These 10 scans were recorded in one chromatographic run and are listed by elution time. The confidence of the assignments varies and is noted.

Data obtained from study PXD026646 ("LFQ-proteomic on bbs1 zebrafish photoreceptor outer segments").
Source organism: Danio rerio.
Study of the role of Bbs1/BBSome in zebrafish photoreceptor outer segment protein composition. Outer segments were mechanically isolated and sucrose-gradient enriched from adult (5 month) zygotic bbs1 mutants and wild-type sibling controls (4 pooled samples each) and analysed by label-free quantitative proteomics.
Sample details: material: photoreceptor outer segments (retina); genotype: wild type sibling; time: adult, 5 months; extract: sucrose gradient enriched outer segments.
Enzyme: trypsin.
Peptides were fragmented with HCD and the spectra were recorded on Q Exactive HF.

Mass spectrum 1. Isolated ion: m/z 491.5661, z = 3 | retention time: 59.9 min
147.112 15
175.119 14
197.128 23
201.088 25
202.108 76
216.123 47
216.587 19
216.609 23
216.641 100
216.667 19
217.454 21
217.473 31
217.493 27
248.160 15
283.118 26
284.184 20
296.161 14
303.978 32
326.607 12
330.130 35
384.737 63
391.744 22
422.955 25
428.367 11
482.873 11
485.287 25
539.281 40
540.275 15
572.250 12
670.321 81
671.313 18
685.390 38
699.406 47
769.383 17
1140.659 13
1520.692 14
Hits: {"EIAEEMVMYQTK via the M+1 peak": 0.99}
Elemental formula: C63H102N14O22S2
Share of listed intensity explained: 19%
Measured neutral mass: 1471.676 Da (M+1 peak)
Order not fixed by the main ion series: E1-E5, Y9-Q10
Fragment ions: y(5) 670.321, y(4) 539.281, y(6) 769.383, y(2) 248.160, y(1) 147.112, b(3)-18 296.161, b(5) 572.250

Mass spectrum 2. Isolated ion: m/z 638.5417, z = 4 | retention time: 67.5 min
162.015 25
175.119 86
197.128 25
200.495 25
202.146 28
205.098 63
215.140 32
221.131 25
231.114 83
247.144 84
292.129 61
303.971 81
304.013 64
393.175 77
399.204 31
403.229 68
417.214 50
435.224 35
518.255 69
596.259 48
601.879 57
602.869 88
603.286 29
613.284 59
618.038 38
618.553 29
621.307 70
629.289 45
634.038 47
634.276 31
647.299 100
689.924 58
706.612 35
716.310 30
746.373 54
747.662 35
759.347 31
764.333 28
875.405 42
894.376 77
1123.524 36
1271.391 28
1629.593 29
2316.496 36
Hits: {"QFEYLNHM[+15.9949]NPHTFEVEDLDR via the M+1 peak": 0.90}
Elemental formula: C112H160N30O37S
Share of listed intensity explained: 29%
Measured neutral mass: 2550.138 Da (M+1 peak)
Order not fixed by the main ion series: Q1-H11, T12-F13, L18-D19
Fragment ions: y(5) 647.299, y(1) 175.119, b(14)-17^2 894.376, y(4) 518.255, y(3) 403.229, y(6) 746.373, precursor-17^4 634.038, y(5)-18 629.289, y(7) 875.405, y(9) 1123.524

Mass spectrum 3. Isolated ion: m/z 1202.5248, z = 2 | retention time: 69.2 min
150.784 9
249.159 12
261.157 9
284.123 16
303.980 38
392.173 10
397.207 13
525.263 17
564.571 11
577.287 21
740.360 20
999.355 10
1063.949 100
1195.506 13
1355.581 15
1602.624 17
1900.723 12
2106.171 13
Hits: {"YIPEGLQC[+57.0215]SC[+57.0215]GPDWYTTNNK via the M+1 peak": 0.90}
Elemental formula: C104H151N27O35S2
Share of listed intensity explained: 63%
Measured neutral mass: 2403.035 Da (M+1 peak)
Order not fixed by the main ion series: Y1-I2, P3-Q7, C8-S9, C10-W14, T16-N18, N19-K20
Fragment ions: y(18)^2 1063.949, y(5) 577.287, y(6) 740.360, y(13) 1602.624, PEG internal 284.123, y(11) 1355.581, IPEG internal 397.207, a(2) 249.159, y(2) 261.157

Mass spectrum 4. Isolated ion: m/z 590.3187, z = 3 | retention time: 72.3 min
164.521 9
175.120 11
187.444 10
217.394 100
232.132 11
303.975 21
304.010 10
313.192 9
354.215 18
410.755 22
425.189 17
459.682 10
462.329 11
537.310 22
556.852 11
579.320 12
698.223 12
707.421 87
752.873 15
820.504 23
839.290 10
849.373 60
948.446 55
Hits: {"YGREDLDVIGLSFRK via the M+1 peak": 0.80, "YGREDLDVLGLSFRK via the M+1 peak": 0.10}
These differ only by I and L, which have the same mass.
Measured neutral mass: 1767.934 Da (M+1 peak)
Fragment ions under the best match: y(6) 707.421, b(7) 849.373, b(8) 948.446, y(7) 820.504, y(4) 537.310, y(7)^2 410.755, y(6)^2 354.215, b(7)^2 425.189

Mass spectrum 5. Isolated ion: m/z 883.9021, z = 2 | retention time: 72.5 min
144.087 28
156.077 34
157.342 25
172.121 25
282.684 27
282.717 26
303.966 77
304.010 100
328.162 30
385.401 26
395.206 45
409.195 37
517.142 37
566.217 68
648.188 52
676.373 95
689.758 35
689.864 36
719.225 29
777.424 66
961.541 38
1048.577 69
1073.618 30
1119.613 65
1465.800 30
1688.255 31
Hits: {"HNNC[+47.9847]MASALTPAIYGR": 0.40}
Measured neutral mass: 1765.790 Da
Fragment ions: y(6) 676.373, y(10) 1048.577, y(7) 777.424, y(11) 1119.613, b(5) 648.188, y(3) 395.206, y(9) 961.541, b(4) 517.142, b(6) 719.225

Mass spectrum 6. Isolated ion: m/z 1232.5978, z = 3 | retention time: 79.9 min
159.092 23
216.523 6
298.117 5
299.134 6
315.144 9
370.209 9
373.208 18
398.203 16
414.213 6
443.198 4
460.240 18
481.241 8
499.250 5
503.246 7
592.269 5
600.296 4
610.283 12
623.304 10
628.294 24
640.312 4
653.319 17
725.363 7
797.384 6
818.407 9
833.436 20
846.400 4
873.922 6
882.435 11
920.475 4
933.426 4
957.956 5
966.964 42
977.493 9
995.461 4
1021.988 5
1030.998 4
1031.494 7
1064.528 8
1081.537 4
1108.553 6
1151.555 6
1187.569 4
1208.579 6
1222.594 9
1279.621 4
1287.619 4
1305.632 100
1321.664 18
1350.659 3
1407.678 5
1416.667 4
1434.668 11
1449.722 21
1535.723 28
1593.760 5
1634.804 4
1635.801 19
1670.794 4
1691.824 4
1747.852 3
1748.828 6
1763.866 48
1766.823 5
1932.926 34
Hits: unassigned
Measured neutral mass: 3694.772 Da

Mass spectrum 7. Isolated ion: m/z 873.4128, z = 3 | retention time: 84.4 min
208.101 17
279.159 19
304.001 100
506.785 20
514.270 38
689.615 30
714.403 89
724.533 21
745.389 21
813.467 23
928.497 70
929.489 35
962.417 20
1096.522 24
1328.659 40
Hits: {"SEQDEIM[+15.9949]LQQAGDDIDVPEELVK via the M+1 peak": 0.60}
Measured neutral mass: 2617.217 Da (M+1 peak)
Fragment ions: y(6) 714.403, y(8) 928.497, y(12) 1328.659, y(7) 813.467, b(8) 962.417

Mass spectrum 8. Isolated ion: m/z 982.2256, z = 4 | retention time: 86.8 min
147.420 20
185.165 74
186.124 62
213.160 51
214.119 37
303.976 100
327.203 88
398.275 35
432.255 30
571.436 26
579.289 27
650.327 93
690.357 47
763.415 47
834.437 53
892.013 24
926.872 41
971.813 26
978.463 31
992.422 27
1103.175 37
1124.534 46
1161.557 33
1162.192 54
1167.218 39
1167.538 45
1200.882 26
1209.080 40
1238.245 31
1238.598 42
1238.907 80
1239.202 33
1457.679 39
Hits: {"LVNVQTEDLPEGVDPTRKEDYLSDDDFALAM[+15.9949]GISR via the M+1 peak": 0.90}
Elemental formula: C168H266N44O62S
Share of listed intensity explained: 39%
Measured neutral mass: 3924.873 Da (M+1 peak)
Order not fixed by the main ion series: L1-V2, T6-F27, G32-R35
Fragment ions: y(6) 650.327, b(3) 327.203, a(2) 185.165, y(8) 834.437, b(2) 213.160, y(7) 763.415, y(30)^3 1124.534, y(31)^3 1167.218, y(33)^3 1238.245, y(4) 432.255, y(5) 579.289

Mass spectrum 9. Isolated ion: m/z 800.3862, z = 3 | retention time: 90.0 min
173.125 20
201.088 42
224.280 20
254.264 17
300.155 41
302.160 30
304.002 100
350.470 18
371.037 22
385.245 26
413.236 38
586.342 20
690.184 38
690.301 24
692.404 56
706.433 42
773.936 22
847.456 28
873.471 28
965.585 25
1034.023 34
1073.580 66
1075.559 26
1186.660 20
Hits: {"AEMDEEM[+15.9949]YPTFLRPLPLSSR via the M+1 peak": 0.90}
Elemental formula: C105H164N26O34S2
Share of listed intensity explained: 23%
Measured neutral mass: 2398.137 Da (M+1 peak)
Order not fixed by the main ion series: A1-E2, D4-E6, P9-R20
Fragment ions: y(12)^2 692.404, b(2) 201.088, y(17)^2 1034.023, y(14)^2 847.456, y(13)^2 773.936

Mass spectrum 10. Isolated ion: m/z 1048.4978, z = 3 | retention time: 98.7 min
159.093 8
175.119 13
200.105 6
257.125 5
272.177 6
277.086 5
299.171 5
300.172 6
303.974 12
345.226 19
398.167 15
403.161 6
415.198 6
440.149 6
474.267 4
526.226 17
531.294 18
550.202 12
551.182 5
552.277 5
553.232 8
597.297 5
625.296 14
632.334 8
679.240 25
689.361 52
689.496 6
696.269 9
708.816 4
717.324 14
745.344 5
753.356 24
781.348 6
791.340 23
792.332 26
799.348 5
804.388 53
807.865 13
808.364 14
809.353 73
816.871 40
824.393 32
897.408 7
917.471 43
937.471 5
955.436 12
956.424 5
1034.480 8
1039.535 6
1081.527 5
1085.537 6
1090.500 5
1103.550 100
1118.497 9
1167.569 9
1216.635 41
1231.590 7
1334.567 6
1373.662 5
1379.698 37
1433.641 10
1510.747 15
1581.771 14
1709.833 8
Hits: {"QQYM[+15.9949]ELPQGDQVQAMYIWIDGTGEGLR via the M+1 peak": 0.99}
Elemental formula: C137H208N36O45S2
Share of listed intensity explained: 74%
Measured neutral mass: 3142.472 Da (M+1 peak)
Order not fixed by the main ion series: Y3-E5, P7-Q11, G25-L26
Fragment ions: y(10) 1103.550, b(6) 809.353, y(8) 804.388, y(7) 689.361, y(9) 917.471, y(11) 1216.635, y(12) 1379.698, b(6)-17 792.332, b(5)-17 679.240, b(6)-18 791.340, y(3) 345.226, y(5) 531.294, PQGDQ internal 526.226, y(13) 1510.747, PQGD internal 398.167, y(14) 1581.771, PQGDQV internal 625.296, y(1) 175.119, b(4)-17 550.202, b(12) 1433.641, b(5) 696.269, y(21)^2 1167.569, y(15) 1709.833, YM[+15.9949]EL internal 553.232, y(6) 632.334, imm. W 159.093, IW-28 internal 272.177, QA internal 200.105, b(11) 1334.567, WID internal 415.198, b(3)-17 403.161, YM[+15.9949]E internal 440.149, y(10)-18 1085.537, IW internal 300.172, M[+15.9949]E internal 277.086, y(10)^2 552.277, b(2) 257.125, VQA internal 299.171, y(4) 474.267